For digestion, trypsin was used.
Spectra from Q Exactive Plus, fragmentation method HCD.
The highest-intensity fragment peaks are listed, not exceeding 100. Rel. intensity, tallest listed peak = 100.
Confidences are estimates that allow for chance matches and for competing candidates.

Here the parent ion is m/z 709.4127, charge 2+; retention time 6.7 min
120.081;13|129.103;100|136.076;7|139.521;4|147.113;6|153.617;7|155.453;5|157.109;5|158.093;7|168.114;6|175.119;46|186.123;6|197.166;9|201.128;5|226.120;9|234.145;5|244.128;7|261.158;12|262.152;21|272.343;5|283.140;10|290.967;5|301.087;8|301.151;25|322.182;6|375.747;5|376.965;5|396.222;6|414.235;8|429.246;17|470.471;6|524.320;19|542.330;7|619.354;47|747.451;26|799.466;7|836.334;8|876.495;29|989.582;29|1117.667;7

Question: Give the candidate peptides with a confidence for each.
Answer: KGDKLEKPVTFR
Confidence: 99%

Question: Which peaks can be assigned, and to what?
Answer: [(619.354, "y5"), (175.119, "y1"), (876.495, "y7"), (989.582, "y8"), (747.451, "y6"), (301.151, "b3"), (524.320, "b5-H2O"), (429.246, "b4"), (120.081, "imm F"), (283.140, "b3-H2O"), (414.235, "internal GDKL"), (158.093, "y1-NH3"), (1117.667, "y9"), (799.466, "b7"), (542.330, "b5"), (244.128, "internal DK"), (168.114, "b2-H2O"), (186.123, "b2"), (157.109, "y1-H2O")]

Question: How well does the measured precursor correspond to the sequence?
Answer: Using the theoretical m/z of 709.4117, one obtains an error of +1.4 ppm.

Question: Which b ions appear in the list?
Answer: b2, b3, b4, b5 and b7.

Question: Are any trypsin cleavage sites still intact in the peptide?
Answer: 2, located after K1 and K4.